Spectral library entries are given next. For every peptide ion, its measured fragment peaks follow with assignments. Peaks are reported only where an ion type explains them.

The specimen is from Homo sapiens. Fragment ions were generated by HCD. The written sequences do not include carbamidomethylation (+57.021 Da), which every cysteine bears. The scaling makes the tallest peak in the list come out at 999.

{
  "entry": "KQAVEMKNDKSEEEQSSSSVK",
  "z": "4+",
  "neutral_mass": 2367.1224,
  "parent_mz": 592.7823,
  "mzs": [101.0711,102.0551,129.1020,130.0860,147.1124,217.0814,244.1283,246.1804,333.2119,352.6813,420.2435,507.2758,588.5259,588.7758,704.3555,705.3389,722.3635,741.3388,747.3401,768.8356,777.3472,823.8788,841.3951,851.4097,980.4521,1196.5259],
  "intensities": [117,226,999,184,307,105,51,66,74,45,106,179,128,78,46,96,158,45,107,64,157,48,81,92,60,47],
  "assignment": ["immonium Q","immonium E","y_1-H2O","y_1-NH3","y_1","internal SE","internal DK","y_2","y_3","y_7-H2O 2+","y_4","y_5","prec-NH3 4+","prec-NH3 4+ 13C","y_7-H2O","y_7-NH3","y_7","b_20 3+","y_20 3+","y_14-NH3 2+","y_14 2+","b_14 2+","y_15 2+","y_8","y_9","y_11"]
}
Certainty: 0.90